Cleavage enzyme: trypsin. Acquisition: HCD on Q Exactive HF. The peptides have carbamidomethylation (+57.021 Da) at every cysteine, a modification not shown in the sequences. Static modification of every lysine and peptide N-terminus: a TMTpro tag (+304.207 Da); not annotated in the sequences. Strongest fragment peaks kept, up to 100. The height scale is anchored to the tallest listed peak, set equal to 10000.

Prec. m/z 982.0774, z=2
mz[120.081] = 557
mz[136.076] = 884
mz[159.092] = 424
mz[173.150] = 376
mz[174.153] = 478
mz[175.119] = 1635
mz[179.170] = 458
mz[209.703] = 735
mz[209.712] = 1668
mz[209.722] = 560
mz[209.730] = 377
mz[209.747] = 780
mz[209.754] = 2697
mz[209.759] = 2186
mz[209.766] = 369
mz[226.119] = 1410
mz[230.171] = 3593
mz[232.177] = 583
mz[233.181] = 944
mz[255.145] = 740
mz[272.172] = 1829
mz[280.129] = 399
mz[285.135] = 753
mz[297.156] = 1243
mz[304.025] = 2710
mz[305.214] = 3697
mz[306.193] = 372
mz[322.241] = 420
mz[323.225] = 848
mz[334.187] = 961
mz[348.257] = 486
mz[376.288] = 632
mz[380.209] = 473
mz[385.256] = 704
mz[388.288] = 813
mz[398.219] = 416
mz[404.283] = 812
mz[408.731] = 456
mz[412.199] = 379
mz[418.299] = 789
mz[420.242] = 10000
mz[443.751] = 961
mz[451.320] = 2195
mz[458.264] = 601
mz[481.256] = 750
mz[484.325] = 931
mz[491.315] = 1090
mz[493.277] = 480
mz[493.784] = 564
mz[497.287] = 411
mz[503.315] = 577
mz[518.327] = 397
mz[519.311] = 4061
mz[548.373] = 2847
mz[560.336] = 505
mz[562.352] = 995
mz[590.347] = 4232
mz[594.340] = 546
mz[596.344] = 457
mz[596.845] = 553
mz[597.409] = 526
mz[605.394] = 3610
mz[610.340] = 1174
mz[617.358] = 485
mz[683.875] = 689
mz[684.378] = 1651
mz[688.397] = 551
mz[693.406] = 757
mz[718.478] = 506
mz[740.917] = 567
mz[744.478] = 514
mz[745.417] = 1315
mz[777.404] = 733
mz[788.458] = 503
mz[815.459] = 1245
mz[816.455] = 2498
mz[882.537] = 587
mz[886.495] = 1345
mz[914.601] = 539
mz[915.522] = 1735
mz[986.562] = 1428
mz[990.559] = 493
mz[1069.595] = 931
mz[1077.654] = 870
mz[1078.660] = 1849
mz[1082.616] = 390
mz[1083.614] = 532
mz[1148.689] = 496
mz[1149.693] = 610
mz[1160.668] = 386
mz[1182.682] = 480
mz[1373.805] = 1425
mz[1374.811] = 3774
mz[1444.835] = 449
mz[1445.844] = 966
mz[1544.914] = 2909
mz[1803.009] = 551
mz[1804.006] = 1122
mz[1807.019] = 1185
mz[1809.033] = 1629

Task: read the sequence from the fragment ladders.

With a charge of 2+, the precursor at m/z 982.0774 amounts to 1962.140 Da as a neutral molecule.

Beginning at water plus a proton (19.018), read the y ions from the C-terminus:
y1 175.119: +156.101 = R
y2 272.172: +97.053 = P
y3 385.256: +113.084 = L/I
y4 484.325: +99.069 = V
y5 597.409: +113.084 = L/I
y6 744.478: +147.069 = F
y? 1077.654: +333.176 = unidentified residues
y? 1148.689: +71.035 = A
y? 1373.805: +225.116 = possibly P + Q (order not shown)
y? 1444.835: +71.030 = A
From: last y ion; to: whole peptide (MH+); difference: 518.31 = possibly D + V, after taking off the terminal +304.21 (order not shown)

The b ions, taken from the N-terminus, build up from a proton (1.007):
b1 420.242: +419.235 = D with the terminal +304.21
b2 519.311: +99.069 = V
b3 590.347: +71.036 = A
b5 815.459: +225.112 = possibly P + Q (order not shown)
b6 886.495: +71.036 = A
b8 1082.616: +196.121 = possibly P + V (order not shown)

b 1082.616 plus y 744.478 differs from the neutral mass plus two protons by 137.06 = H

The steps fix DVA[225.112 Da]A[196.121 Da]HFLVLPR, where a mass stands for residues that they leave open. Mass does not tell L from I, so L stands for either.

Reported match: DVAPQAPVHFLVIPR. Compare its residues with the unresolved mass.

225.112: PQ, 225.111 by calculation
196.121: PV, 196.121 by calculation
The whole peptide comes to 1962.138 Da, against 1962.140 measured.

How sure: 0.99
Peak assignments: 175.119: y1 +R, 272.172: y2 +P, 385.256: y3 +I, 484.325: y4 +V, 597.409: y5 +L, 744.478: y6 +F, 1077.654: y9 +PVH, 1148.689: y10 +A, 1373.805: y12 +PQ, 1444.835: y13 +A, 420.242: b1 +D, 519.311: b2 +V, 590.347: b3 +A, 815.459: b5 +PQ, 886.495: b6 +A, 1082.616: b8 +PV, 610.340: b9++ +H, 683.875: b10++ +F, 255.145: y2-NH3, 491.315: a2, 562.352: a3, 297.156: internal APQ, 334.187: internal PVH, 398.219: internal HFL, 481.256: internal PVHF, 493.277: internal PQAPV, 497.287: internal VHFL, 594.340: internal PVHFL, 693.406: internal PVHFLV, 120.081: immonium F, 305.214: tag ion, 1149.693: y10 M+1